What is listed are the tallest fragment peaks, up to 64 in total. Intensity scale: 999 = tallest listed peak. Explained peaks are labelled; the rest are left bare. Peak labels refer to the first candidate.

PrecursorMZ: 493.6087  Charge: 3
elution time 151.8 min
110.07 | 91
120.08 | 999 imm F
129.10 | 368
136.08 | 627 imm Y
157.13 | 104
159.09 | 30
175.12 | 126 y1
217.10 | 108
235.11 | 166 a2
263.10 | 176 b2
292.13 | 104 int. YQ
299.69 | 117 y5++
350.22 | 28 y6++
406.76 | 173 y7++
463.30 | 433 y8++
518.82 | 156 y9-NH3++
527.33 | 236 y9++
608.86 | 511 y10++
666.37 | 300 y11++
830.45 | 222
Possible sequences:
1. FDYQILTPGLRR: moderate
2. FDYQLLTPGLRR: very weak
These differ only by I and L, which have the same mass.
Neutral mass: 1477.804 Da

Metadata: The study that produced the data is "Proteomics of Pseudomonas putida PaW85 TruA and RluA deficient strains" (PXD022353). The sample is from Pseudomonas putida KT2440. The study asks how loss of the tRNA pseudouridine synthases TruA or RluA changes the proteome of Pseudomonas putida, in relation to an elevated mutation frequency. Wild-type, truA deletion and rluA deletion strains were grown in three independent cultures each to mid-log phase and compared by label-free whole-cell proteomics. Sample details: strain: PaW85 (KT2440 isogenic); material: whole cells; genotype: rluA deletion; medium: M9 glucose + casamino acids; time: mid-log phase. Digestion of the proteins employed trypsin. The instrument was LTQ Orbitrap XL.